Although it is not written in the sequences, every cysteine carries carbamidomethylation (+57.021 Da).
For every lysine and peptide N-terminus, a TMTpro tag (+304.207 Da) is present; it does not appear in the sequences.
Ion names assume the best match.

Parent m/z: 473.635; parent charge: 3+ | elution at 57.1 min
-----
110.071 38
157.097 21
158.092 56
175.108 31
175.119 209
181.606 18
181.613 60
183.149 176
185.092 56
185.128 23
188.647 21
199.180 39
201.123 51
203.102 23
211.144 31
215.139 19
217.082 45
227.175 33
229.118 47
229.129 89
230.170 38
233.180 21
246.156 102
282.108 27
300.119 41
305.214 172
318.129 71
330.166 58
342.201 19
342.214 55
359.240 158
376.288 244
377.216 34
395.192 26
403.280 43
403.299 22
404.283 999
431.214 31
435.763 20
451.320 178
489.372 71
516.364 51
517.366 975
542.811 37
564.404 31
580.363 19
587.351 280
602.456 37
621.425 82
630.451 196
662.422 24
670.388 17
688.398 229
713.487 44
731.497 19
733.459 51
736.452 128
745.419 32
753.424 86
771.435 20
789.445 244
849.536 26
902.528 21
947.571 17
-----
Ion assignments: y1 +R 175.119, y2 +A 246.156, y3 +L 359.240, y5 +DL 587.351, y6 +T 688.398, y7 +T 789.445, y8 +I 902.528, b1 +V 404.283, b2 +L 517.366, b3 +I 630.451, b4 +T 731.497, b6 +TD 947.571, y1-NH3 158.092, y2-NH3 229.129, y3-NH3 342.214, y6-H2O 670.388, y7-H2O 771.435, b4-H2O 713.487, a1 376.288, a2 489.372, a3 602.456, TT-CO internal 175.108, TT-H2O internal 185.092, LA internal 185.128, LI-CO internal 199.180, DL-CO internal 201.123, TT internal 203.102, IT internal 215.139, TD internal 217.082, LI internal 227.175, DL internal 229.118, TTD-H2O internal 300.119, TTD internal 318.129, TDL internal 330.166, DLL internal 342.201, ITTD internal 431.214, cleaved tag 305.214
Likeliest peptide: VLITTDLLAR [0.99]
Formula: C58[13C]7H116N14[15N]2O18; Explained intensity: 78%; Cleavages seen: 9 of 9; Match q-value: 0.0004; Neutral mass: 1417.883 Da

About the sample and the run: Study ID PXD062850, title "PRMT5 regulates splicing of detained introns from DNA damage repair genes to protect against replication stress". Organism(s): Homo sapiens. Sample conditions: material: Merkel cell carcinoma cells. Enzyme used for proteolysis: trypsin. The fragmentation method was HCD, and the measurements were made on Orbitrap Eclipse.